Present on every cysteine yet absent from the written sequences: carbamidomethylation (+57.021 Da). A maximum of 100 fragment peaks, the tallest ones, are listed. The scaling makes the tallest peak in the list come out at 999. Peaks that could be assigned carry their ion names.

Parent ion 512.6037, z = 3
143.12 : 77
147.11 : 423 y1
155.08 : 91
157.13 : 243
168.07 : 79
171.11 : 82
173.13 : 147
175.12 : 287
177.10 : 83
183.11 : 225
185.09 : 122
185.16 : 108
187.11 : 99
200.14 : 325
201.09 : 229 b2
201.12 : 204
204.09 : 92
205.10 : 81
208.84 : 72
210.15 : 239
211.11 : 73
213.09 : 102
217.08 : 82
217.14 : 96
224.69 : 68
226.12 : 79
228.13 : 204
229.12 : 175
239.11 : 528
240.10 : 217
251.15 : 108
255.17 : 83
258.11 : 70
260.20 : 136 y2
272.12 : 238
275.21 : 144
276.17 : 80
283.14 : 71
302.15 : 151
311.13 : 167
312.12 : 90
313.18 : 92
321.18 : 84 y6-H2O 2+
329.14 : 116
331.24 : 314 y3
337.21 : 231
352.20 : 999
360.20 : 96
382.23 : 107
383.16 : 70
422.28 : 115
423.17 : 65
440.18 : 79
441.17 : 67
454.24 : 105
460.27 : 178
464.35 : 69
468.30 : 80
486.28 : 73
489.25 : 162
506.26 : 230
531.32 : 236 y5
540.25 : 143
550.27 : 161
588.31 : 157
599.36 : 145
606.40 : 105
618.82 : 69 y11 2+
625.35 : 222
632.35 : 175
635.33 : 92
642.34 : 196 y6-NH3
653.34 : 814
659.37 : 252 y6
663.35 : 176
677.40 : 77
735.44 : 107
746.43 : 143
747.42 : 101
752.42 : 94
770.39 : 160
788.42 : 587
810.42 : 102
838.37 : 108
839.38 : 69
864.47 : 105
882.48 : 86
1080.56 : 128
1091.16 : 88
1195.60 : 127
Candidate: EAVLYVDSQEAALK
Probability correct: 90%
PTMs: none | Formula: C68H110N16O24 | Precursor mass error: +0.9 ppm | Share of listed intensity explained: 13% | Bond coverage: 7 of 13 | Taxon: Homo sapiens | Observed mass: 1534.789 Da | Residues whose order the peaks leave open: E1-A2, L4-S8, E10-A11

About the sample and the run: This one is from Homo sapiens. The study compares the proteome of whole ejaculate with the proteomes of seminal plasma and spermatozoa separated from the same ejaculate. The aim is to judge whether ejaculate can serve as a simple specimen for protein markers of male fertility. Semen came from three healthy normozoospermic fertile donors; each fraction was measured by label-free shotgun proteomics with technical replicate injections. Experimental condition: material: spermatozoa; clinical group: healthy normozoospermic fertile. The peptides come from proteins digested with trypsin. Run on Q Exactive HF.